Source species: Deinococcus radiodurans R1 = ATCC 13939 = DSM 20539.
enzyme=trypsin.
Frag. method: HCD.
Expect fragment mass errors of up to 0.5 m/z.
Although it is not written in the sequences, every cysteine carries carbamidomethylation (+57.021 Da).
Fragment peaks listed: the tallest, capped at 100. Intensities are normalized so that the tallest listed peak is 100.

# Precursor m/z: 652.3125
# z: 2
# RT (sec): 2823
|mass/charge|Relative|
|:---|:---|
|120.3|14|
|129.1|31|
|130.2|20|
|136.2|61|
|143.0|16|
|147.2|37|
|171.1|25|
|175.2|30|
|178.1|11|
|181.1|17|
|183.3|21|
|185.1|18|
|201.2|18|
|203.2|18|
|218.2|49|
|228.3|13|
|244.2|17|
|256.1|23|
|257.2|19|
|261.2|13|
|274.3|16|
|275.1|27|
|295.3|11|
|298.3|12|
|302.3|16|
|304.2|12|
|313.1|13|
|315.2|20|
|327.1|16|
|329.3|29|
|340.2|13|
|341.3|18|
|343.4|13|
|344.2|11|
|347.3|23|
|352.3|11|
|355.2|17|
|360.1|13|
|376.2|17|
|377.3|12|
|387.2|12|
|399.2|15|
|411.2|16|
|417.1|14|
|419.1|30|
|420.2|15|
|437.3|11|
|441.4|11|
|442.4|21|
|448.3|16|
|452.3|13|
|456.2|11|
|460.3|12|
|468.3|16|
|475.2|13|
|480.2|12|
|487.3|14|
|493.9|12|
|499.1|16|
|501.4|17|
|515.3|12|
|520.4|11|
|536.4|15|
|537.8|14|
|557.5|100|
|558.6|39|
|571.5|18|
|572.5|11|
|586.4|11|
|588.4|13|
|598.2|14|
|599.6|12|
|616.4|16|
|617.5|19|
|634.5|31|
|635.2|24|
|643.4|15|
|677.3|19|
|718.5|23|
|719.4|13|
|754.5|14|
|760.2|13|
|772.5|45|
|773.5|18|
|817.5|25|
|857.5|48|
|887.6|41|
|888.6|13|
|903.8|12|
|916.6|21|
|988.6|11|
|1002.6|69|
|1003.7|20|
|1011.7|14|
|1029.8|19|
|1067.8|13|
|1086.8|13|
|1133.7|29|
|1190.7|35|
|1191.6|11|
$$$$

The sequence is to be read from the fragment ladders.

The precursor, m/z 652.3125 with charge state 2+, has neutral mass 1302.610 Da.

Start at 19.018 (water plus a proton) and follow the y series from the C-terminus:
y1 147.2: +128.2 = K/Q
y2 218.2: +71.0 = A
y3 347.3: +129.1 = E
y4 460.3: +113.0 = L/I
y5 557.5: +97.2 = P
y7 772.5: +215.0 = a gap consistent with K/Q + S, or N + T
y8 887.6: +115.1 = D
y9 1002.6: +115.0 = D
y10 1133.7: +131.1 = M
y11 1190.7: +57.0 = G
How far from the last y ion to MH+? 112.9 = L/I

Take a proton (1.007) as the start and read the b series from the N-terminus:
b2 171.1: +170.1 = a gap consistent with A + V, or G + L/I
b3 302.3: +131.2 = M

So far the sequence reads LGMDD(215.0 Da)PLEA(K/Q), with masses in place of the unread parts. L stands for leucine or isoleucine, which have the same mass.

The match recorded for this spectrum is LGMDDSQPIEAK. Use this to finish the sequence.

- SQ: calculated 215.091, observed 215.0
Its calculated mass is 1302.613 Da, and the precursor gives 1302.610.

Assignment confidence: confident
Identified fragments:
mz,ion
129.1,y1-18
147.2,y1
171.1,b2
218.2,y2
274.3,a3
302.3,b3
347.3,y3
399.2,b4-18
460.3,y4
557.5,y5
558.6,y5 iso1
643.4,parent-18^2
772.5,y7
773.5,y7 iso1
887.6,y8
888.6,y8 iso1
1002.6,y9
1003.7,y9 iso1
1133.7,y10
1190.7,y11
1191.6,y11 iso1